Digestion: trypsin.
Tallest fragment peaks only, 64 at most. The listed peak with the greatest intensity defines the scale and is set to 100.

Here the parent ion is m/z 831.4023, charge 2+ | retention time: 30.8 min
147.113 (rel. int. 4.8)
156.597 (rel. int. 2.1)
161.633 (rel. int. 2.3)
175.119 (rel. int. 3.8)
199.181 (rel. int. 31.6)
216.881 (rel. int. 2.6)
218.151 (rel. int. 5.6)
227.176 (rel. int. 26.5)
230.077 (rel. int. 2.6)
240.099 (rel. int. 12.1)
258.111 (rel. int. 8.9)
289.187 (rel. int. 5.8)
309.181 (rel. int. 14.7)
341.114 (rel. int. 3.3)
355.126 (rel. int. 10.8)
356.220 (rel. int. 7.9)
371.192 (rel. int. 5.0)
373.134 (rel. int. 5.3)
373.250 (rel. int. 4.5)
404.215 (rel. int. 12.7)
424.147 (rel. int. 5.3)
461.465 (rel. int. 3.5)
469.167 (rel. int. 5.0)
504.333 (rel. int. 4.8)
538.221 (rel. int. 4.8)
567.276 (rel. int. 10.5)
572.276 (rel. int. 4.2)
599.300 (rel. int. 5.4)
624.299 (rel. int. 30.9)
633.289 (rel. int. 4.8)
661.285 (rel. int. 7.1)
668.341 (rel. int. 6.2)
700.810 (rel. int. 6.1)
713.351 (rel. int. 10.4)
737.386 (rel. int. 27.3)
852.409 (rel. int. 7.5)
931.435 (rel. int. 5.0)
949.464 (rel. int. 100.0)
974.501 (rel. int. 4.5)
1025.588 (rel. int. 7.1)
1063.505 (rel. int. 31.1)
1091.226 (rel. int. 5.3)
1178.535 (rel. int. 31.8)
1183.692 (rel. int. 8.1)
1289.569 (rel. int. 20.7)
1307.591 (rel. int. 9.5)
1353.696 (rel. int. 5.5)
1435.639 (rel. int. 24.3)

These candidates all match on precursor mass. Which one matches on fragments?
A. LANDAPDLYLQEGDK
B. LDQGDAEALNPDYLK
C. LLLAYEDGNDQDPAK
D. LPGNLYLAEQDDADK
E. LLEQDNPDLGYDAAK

Option E, LLEQDNPDLGYDAAK.

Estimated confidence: near certain
Interpreted peaks:
- y9, 949.464
- y11, 1178.535
- a2, 199.181
- y10, 1063.505
- y6, 624.299
- y7, 737.386
- b2, 227.176
- y13, 1435.639
- y12-NH3, 1289.569
- y4, 404.215
- internal EQ-H2O, 240.099
- internal EQD-H2O, 355.126
- y5, 567.276
- b6, 713.351
- internal EQ, 258.111
- b3, 356.220
- y8, 852.409
- internal PDLGYD, 661.285
- y3, 289.187
- y2, 218.151
- b5, 599.300
- internal EQD, 373.134
- internal LEQ, 371.192
- y1, 147.113
- internal DN, 230.077